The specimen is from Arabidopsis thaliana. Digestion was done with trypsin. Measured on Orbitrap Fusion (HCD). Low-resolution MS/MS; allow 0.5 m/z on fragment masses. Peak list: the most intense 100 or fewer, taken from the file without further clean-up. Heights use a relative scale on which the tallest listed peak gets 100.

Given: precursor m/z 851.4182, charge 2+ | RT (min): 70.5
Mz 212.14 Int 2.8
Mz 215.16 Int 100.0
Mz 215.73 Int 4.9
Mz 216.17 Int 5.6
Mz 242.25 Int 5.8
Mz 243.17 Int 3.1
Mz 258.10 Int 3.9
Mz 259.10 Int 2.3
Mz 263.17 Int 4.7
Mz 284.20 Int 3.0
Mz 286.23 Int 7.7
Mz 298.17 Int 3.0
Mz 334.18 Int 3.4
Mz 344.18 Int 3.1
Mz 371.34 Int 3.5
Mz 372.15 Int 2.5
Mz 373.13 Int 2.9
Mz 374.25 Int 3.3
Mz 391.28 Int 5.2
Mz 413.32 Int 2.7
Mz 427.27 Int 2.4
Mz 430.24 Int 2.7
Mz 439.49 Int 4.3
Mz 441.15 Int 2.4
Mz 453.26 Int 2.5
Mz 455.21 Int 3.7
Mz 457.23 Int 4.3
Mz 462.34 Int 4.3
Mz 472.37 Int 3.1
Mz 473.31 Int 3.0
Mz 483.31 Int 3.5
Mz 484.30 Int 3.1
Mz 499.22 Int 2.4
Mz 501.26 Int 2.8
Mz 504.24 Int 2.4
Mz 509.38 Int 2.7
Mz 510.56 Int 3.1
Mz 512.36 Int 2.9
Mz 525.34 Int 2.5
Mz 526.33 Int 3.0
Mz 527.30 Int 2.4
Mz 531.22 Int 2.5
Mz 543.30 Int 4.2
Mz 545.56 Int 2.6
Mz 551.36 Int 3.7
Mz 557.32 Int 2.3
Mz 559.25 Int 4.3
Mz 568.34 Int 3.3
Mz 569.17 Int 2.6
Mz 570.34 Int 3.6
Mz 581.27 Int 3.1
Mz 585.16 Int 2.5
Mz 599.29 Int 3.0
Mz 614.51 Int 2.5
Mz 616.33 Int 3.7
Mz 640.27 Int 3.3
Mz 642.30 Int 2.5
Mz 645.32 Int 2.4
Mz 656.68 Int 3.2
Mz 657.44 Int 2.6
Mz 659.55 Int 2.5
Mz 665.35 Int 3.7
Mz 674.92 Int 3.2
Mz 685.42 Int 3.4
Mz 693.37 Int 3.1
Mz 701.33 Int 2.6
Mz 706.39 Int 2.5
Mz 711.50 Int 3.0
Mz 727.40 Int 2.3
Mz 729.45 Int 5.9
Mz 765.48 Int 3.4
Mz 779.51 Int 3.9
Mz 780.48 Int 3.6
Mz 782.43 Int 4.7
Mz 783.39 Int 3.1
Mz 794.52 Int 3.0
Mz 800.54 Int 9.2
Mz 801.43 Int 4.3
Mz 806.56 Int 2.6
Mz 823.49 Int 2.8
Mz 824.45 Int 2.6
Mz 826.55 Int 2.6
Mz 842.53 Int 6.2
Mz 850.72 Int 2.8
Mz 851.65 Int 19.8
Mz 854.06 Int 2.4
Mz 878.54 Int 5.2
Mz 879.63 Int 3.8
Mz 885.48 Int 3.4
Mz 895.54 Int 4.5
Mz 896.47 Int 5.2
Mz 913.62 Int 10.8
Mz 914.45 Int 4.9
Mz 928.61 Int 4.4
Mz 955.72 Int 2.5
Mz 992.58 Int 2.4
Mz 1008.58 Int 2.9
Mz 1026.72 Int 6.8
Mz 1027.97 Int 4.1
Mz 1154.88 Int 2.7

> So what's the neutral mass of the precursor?
With 1.00728 as the proton mass, (m/z − 1.00728) × 2 = 1700.822 Da.

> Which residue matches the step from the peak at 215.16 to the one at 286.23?
For a gap of 71.07, the match is alanine (A), with residue mass 71.04.

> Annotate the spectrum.
y2 +PV (215.16), y3 +A (286.23), b3 +ALG (242.25), b4 +E (371.34), b6 +AQ (570.34), b7 +D (685.42), b8 +D (800.54), b9 +I (913.62), b10 +L (1026.72), b8-H2O (782.43), b9-H2O (895.54), b10-H2O (1008.58), b8 isotope (801.43), b9 isotope (914.45)

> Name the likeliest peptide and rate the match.
ALGEAQDDILQFDAPV - 0.99

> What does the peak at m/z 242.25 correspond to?
You are looking at b3 at m/z 242.25, which corresponds to the first 3 residues (ALG), charge 1+.